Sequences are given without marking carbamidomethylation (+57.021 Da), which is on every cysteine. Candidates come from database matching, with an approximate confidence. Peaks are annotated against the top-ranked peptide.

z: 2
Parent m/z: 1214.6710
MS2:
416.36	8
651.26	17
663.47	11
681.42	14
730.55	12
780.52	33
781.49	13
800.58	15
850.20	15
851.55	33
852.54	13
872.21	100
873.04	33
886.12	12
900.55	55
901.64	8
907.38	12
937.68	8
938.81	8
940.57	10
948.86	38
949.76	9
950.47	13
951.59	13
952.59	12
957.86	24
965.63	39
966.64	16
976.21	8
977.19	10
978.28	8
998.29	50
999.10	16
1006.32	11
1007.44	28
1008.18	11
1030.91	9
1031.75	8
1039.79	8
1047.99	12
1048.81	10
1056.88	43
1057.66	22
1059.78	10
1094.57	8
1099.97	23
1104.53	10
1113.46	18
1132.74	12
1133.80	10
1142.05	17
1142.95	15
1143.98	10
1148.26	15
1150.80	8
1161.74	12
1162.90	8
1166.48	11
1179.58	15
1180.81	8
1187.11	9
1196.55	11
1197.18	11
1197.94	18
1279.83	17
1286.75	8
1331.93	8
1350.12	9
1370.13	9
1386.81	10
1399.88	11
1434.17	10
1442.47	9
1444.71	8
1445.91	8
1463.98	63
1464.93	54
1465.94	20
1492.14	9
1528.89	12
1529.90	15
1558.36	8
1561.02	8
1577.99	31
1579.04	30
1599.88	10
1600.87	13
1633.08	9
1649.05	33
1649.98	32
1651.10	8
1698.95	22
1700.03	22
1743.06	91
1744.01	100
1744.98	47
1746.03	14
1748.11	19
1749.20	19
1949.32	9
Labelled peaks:
416.36: y4
730.55: y7 +NTV
900.55: y9 +AV
1279.83: y12 +HLE
1463.98: y14 +PS
1577.99: y15 +N
1649.05: y16 +A
1748.11: y17 +V
1099.97: y21++
681.42: b6
780.52: b7 +V
851.55: b8 +A
965.63: b9 +N
1286.75: b12 +PSH
1399.88: b13 +L
1528.89: b14 +E
1599.88: b15 +A
1698.95: b16 +V
850.20: b16++
1056.88: b20++
1445.91: y14-H2O
1561.02: y15-NH3
663.47: b6-H2O
937.68: a9
1132.74: b11-NH3 or b22-H2O++
781.49: b7 13C
852.54: b8 13C
901.64: y9 13C
966.64: b9 13C
1464.93: y14 13C
1579.04: y15 13C
1649.98: y16 13C
1700.03: b16 13C
1749.20: y17 13C
Sequences that fit:
  MVHLSLVANPSHLEAVNTVVLGK: 99%
Modifications: none
Precursor error: -1.4 ppm
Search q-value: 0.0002

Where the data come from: Taxonomy: Chlamydomonas reinhardtii. Experimental condition: run type: fraction series; strain: UTEX 2337 (cell wall-less); material: whole cells; extract: nuclear extract (CelLytic PN kit); method: size exclusion fractionation (BioSep-SEC-s4000), Orbitrap Fusion; fraction: 27. Proteolysis was carried out with trypsin. Expect fragment mass errors of up to 0.5 m/z.